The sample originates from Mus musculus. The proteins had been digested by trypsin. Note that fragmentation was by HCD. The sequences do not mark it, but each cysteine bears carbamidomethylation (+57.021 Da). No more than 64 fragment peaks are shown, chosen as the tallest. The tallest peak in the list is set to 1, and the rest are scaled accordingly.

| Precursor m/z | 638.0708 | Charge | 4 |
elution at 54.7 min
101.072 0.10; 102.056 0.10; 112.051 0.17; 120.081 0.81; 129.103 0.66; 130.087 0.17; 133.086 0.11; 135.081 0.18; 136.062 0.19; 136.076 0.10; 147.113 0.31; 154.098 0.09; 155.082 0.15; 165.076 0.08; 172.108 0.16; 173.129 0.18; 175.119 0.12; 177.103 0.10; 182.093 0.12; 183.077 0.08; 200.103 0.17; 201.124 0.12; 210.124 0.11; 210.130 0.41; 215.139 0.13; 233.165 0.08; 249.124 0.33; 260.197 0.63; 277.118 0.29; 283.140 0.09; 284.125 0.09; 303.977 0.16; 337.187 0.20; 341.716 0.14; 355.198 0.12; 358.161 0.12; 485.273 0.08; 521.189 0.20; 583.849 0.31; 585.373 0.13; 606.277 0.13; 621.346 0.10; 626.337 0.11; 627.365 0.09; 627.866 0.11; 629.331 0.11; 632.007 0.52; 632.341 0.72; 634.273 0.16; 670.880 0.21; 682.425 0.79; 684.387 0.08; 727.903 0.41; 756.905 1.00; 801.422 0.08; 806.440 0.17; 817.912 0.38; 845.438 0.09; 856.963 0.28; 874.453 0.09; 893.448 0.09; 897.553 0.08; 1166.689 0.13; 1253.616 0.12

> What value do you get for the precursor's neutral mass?
The value is 2548.254 Da, the product of (m/z − 1.00728) and 4.

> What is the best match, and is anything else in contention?
FEEDIINSM[+15.9949]SNSPATSKPPVTLR (confidence 0.99)

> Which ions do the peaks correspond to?
y1+: 175.119
y5+: 585.373
y6+: 682.425
y6++: 341.716
y8+: 897.553
y11+: 1166.689
y11++: 583.849
y12++: 627.365
y13++: 684.387
y14++: 727.903
y15++: 801.422
b2+: 277.118
b4+: 521.189
b5+: 634.273
y17-NH3++: 893.448
a2+: 249.124
a5+: 606.277
EDI internal: 358.161
PATSK internal: 485.273
imm E: 102.056
imm F: 120.081
y12++ isotope: 627.866

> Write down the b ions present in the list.
b2, b4 and b5.

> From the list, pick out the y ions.
y1, y5, y6, y8, y11, y12, y13, y14 and y15.